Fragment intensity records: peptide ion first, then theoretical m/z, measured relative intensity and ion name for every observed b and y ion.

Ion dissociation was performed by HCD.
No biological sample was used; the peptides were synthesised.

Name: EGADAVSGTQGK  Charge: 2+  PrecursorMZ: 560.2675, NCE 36
(147.113 3) "y1"
(187.071 26) "b2"
(204.134 18) "y2"
(258.108 12) "b3"
(332.193 14) "y3"
(373.135 6) "b4"
(433.241 10) "y4"
(444.173 4) "b5"
(490.262 25) "y5"
(543.241 1) "b6"
(577.294 100) "y6"
(676.362 42) "y7"
(747.400 21) "y8"
(862.427 17) "y9"
(933.464 4) "y10"
(990.485 3) "y11"

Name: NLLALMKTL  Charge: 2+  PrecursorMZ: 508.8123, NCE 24
(132.102 9) "y1"
(228.134 64) "b2"
(233.150 16) "y2"
(303.188 1) "y5²⁺"
(341.218 49) "b3"
(361.245 12) "y3"
(392.741 2) "b7²⁺"
(395.249 6) "y7²⁺"
(412.255 22) "b4"
(443.265 4) "b8²⁺"
(451.791 2) "y8²⁺"
(492.285 19) "y4"
(525.340 9) "b5"
(605.369 31) "y5"
(656.380 7) "b6"
(676.406 90) "y6"
(784.475 5) "b7"
(789.490 100) "y7"
(885.523 11) "b8"
(902.574 2) "y8"

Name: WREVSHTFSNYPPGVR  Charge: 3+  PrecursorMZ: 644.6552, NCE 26
(175.119 8) "y1"
(263.161 19) "y5²⁺"
(398.198 21) "b6²⁺"
(428.262 14) "y4"
(448.722 47) "b7²⁺"
(522.257 24) "b8²⁺"
(525.314 100) "y5"
(565.773 16) "b9²⁺"
(622.794 44) "b10²⁺"
(658.331 9) "b5"
(681.333 6) "y12²⁺"
(688.378 26) "y6"
(704.326 77) "b11²⁺"
(752.852 11) "b12²⁺"
(795.389 25) "y14²⁺"
(795.390 25) "b6"
(802.421 28) "y7"
(889.453 45) "y8"
(896.437 4) "b7"
(1036.521 21) "y9"
(1137.569 8) "y10"
(1407.644 3) "b11"

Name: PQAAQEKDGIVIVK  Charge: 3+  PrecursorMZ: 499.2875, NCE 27
(147.113 60) "y1"
(226.119 48) "b2"
(246.181 29) "y2"
(297.156 16) "b3"
(368.193 16) "b4"
(434.712 18) "b8²⁺"
(496.251 18) "b5"
(569.299 38) "b11²⁺"
(600.353 24) "y11²⁺"
(625.294 25) "b6"
(625.841 17) "b12²⁺"
(628.439 16) "y6"
(635.872 100) "y12²⁺"
(699.901 55) "y13²⁺"
(743.466 42) "y7"

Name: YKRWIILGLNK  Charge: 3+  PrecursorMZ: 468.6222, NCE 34
(147.113 23) "y1"
(261.156 62) "y2"
(272.676 5) "y5²⁺"
(292.166 2) "b2"
(317.677 4) "b4²⁺"
(374.219 23) "b5²⁺"
(430.761 17) "b6²⁺"
(431.261 100) "y4"
(448.267 14) "b3"
(487.303 4) "b7²⁺"
(515.813 9) "b8²⁺"
(544.345 95) "y5"
(556.851 12) "y9²⁺"
(572.355 4) "b9²⁺"
(620.898 18) "y10²⁺"
(634.346 21) "b4"
(657.429 32) "y6"
(747.430 56) "b5"
(860.514 31) "b6"
(973.598 2) "b7"
(1030.620 13) "b8"
(1143.704 2) "b9"